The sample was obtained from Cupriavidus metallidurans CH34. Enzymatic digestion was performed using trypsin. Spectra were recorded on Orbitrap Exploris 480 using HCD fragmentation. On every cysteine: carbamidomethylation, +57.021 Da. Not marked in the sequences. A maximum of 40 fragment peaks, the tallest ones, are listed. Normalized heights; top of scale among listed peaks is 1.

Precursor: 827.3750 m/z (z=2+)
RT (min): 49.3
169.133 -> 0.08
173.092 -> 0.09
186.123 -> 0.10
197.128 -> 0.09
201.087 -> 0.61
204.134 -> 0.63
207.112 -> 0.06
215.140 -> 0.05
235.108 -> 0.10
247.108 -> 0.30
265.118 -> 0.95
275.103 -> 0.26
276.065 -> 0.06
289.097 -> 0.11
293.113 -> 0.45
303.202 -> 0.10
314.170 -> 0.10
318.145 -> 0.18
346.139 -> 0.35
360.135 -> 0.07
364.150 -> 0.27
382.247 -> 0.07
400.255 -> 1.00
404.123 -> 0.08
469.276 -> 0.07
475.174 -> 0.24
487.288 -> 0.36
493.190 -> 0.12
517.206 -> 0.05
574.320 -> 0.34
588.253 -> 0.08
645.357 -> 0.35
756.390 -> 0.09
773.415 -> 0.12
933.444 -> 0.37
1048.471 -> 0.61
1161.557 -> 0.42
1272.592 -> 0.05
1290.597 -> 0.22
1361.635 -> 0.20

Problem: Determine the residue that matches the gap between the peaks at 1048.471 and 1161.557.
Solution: The spacing of 113.086 matches leucine or isoleucine (L/I), whose residue mass is 113.084.

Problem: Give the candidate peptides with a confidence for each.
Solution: EYAELDCQASSPVGK
Confidence: very high, 99%

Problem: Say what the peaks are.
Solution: 169.133 (internal PV-CO) | 173.092 (internal AE-CO) | 186.123 (y2-H2O) | 197.128 (internal PV) | 201.087 (internal AE) | 204.134 (y2) | 207.112 (internal YA-CO) | 235.108 (internal YA) | 265.118 (a2) | 275.103 (b2-H2O) | 276.065 (internal DC) | 289.097 (internal CQ) | 293.113 (b2) | 303.202 (y3) | 314.170 (internal AEL) | 346.139 (b3-H2O) | 360.135 (internal CQA) | 364.150 (b3) | 382.247 (y4-H2O) | 400.255 (y4) | 404.123 (internal DCQ) | 469.276 (y5-H2O) | 487.288 (y5) | 493.190 (b4) | 517.206 (internal LDCQ) | 574.320 (y6) | 645.357 (y7) | 756.390 (y8-NH3) | 773.415 (y8) | 933.444 (y9) | 1048.471 (y10) | 1161.557 (y11) | 1272.592 (y12-H2O) | 1290.597 (y12) | 1361.635 (y13)

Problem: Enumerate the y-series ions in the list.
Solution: y2, y3, y4, y5, y6, y7, y8, y9, y10, y11, y12 and y13.

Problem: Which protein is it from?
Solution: Uncharacterized protein (Rmet_2632, Q1LK17), residues 39 to 53.